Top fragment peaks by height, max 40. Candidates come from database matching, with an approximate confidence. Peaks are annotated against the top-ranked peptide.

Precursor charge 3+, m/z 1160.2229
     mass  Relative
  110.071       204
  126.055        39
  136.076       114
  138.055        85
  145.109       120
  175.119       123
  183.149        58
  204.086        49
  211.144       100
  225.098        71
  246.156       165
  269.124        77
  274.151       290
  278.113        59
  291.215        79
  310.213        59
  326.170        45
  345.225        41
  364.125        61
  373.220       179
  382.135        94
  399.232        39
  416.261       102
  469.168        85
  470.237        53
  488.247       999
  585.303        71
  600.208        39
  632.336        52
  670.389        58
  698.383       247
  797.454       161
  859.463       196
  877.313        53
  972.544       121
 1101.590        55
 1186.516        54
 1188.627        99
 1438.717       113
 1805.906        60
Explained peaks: 175.119: y1; 416.261: y3; 632.336: y5; 859.463: y8; 972.544: y9; 1101.590: y10; 1188.627: y11; 1438.717: y13; 1805.906: y17; 274.151: b1; 373.220: b2; 488.247: b3; 585.303: b4; 698.383: b5; 797.454: b6; 399.232: y3-17; 470.237: b3-18; 246.156: a1; 345.225: a2; 670.389: a5; 183.149: int(PL-28); 211.144: int(PL); 225.098: int(SH); 269.124: int(PGN); 278.113: int(YN); 310.213: int(PLV); 326.170: int(DPL); 364.125: int(HED-18); 382.135: int(HED); 469.168: int(SHED); 110.071: imm H; 136.076: imm Y; 145.109: whole tag
Sequences that fit:
* (+144.10)-EVDPLVYNMSHEDPGNVSYSEIGGLSEQIR [0.99]
Chemical formula: C147[13C]3H232N39[15N]O53S
Precursor mass error: -0.3 ppm
Taxon: Mus musculus
Precursor neutral mass: 3477.647 Da
Order taken from the database: Y7-D13, P14-V17, S18-Y19, G23-L25, S26-E27, Q28-I29

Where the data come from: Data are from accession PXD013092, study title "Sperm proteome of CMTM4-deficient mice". The sample analysed here came from Mus musculus. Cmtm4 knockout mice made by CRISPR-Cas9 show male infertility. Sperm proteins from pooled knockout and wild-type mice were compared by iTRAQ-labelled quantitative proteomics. Recorded for this sample: material: sperm; itraq mix: Cmtm4 knockout and wild type. Digest: trypsin. For these measurements the instrument was Q Exactive.